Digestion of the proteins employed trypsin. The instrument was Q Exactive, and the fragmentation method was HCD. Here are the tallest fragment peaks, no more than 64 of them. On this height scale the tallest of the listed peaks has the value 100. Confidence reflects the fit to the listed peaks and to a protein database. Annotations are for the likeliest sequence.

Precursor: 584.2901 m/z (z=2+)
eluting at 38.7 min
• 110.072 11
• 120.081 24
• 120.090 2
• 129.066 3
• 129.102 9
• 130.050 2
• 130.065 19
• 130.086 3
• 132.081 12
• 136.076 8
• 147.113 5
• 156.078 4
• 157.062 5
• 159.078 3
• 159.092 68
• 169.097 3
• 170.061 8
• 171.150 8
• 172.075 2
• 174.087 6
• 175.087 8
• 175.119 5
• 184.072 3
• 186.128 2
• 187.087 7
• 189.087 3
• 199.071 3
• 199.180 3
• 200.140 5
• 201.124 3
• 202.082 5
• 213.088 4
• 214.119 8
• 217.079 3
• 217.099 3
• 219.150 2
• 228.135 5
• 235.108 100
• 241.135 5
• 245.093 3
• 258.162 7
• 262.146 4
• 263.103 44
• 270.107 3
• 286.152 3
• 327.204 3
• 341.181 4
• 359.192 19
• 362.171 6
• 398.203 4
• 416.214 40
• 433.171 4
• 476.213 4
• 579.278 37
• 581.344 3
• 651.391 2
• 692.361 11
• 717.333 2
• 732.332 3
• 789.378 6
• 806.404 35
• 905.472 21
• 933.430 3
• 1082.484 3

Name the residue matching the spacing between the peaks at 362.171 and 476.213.
Subtraction gives 114.042, which matches the residue mass of asparagine (N) (114.043).

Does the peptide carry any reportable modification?
No, there is none to report.

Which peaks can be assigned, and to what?
- 147.113: y1
- 359.192: y3
- 416.214: y4
- 579.278: y5
- 692.361: y6
- 806.404: y7
- 905.472: y8
- 263.103: b2
- 362.171: b3
- 476.213: b4
- 129.102: y1-18
- 130.086: y1-17
- 341.181: y3-18
- 398.203: y4-18
- 789.378: y7-17
- 245.093: b2-18
- 235.108: a2
- 200.140: NI-28 internal
- 213.088: PD internal
- 214.119: VN internal
- 228.135: NI internal
- 270.107: GPD internal
- 327.204: VNI internal
- 433.171: YGPD internal
- 120.081: Imm-F
- 136.076: Imm-Y

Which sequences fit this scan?
DFVNIYGPDK
How sure: 99%

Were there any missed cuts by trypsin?
The peptide contains none.